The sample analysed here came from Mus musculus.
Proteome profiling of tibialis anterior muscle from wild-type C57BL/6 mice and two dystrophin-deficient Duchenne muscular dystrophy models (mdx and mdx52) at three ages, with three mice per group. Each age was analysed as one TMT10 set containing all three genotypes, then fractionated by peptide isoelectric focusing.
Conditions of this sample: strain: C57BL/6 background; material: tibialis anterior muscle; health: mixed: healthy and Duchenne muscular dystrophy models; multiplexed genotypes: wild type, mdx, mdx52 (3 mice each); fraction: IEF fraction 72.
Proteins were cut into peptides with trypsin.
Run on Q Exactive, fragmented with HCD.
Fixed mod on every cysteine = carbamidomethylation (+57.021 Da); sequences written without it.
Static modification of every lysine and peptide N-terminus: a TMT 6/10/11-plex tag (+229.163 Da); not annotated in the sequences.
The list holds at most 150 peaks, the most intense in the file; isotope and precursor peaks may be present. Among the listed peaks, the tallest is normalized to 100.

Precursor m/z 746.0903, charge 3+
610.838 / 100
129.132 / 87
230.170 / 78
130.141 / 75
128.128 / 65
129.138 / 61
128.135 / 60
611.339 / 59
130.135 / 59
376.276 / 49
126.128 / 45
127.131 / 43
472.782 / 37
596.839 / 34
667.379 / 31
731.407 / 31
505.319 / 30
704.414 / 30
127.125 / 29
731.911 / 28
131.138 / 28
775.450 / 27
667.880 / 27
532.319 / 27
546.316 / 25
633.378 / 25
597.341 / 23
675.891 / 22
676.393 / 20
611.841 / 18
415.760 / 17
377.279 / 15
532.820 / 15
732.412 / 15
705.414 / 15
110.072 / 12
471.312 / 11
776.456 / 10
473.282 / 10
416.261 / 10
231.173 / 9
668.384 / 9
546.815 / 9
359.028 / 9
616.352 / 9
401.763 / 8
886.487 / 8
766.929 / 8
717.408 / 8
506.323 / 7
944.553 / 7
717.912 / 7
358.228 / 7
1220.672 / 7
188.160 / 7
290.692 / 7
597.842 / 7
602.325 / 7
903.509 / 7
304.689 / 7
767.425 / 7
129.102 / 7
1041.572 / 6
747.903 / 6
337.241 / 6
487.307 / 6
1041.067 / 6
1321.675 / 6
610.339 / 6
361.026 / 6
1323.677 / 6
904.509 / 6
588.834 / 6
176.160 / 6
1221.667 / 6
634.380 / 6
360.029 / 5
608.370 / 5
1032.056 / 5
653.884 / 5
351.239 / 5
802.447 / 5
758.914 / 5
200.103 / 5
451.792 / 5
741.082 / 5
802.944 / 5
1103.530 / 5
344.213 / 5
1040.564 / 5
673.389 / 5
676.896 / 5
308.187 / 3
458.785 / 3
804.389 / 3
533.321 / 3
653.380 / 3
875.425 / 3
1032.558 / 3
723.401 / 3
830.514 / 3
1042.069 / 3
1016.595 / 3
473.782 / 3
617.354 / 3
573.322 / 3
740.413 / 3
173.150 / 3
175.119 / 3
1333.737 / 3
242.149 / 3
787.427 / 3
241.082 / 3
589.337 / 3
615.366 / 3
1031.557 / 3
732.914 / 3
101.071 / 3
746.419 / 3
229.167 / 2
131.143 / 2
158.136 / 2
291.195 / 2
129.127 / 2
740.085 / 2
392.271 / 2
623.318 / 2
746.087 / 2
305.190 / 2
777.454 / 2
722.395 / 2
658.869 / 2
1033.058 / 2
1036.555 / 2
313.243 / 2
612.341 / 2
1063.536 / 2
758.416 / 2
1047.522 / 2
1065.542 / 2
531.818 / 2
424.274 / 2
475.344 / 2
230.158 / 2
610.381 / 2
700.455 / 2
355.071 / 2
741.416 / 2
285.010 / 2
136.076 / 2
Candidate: NKENFELQAAQEK
Chance of being right: 99%
Modifications: only the fixed ones; Molecular formula: C90[13C]12H165N22[15N]3O30; Calculated monoisotopic mass: 2235.2468 Da; Precursor error: +1.0 ppm; Intensity explained: 76%; Bonds covered: 12 of 12
Labelled peaks: immonium Q (101.071), tag reporter (126.128), tag reporter (127.125), tag reporter (127.131), tag reporter (128.128), tag reporter (128.135), tag reporter (129.127), tag reporter (129.132), tag reporter (129.138), tag reporter (130.135), tag reporter (130.141), tag reporter (131.138), tag reporter (131.143), int QA (200.103), intact tag (230.170), intact tag isotope (231.173), int LQ (242.149), y3-H2O++ (308.187), b1 (344.213), b2++ (351.239), y1 (376.276), y1 isotope (377.279), b3++ (415.760), b3++ isotope (416.261), b4++ (472.782), b4++ isotope (473.282), b4++ 2nd isotope (473.782), y2-H2O (487.307), y2 (505.319), y2 isotope (506.323), b5++ (546.316), b5++ isotope (546.815), y8++ (573.322), b6-NH3++ (602.325), b6++ (610.838), b6++ isotope (611.339), b6++ 2nd isotope (611.841), b6++ 3rd isotope (612.341), y3-H2O (615.366), y3-NH3 (616.352), y3-NH3 isotope (617.354), y3 (633.378), y3 isotope (634.380), b7-NH3++ (658.869), b7++ (667.379), b7++ isotope (667.880), b7++ 2nd isotope (668.384), y4 (704.414), y4 isotope (705.414), b8++ (731.407), b8++ isotope (731.911), b8++ 2nd isotope (732.412), b8++ 3rd isotope (732.914), parent-H2O+++ (740.085), parent-H2O+++ isotope (740.413), parent+++ (746.087), parent+++ isotope (746.419), b9++ (766.929), b9++ isotope (767.425), y5 (775.450), y5 isotope (776.456), y5 2nd isotope (777.454), b10++ (802.447), b10++ isotope (802.944), b3 (830.514), y6-NH3 (886.487), y6 (903.509), y6 isotope (904.509), b4 (944.553), y7 (1016.595), b6 (1220.672), b6 isotope (1221.667)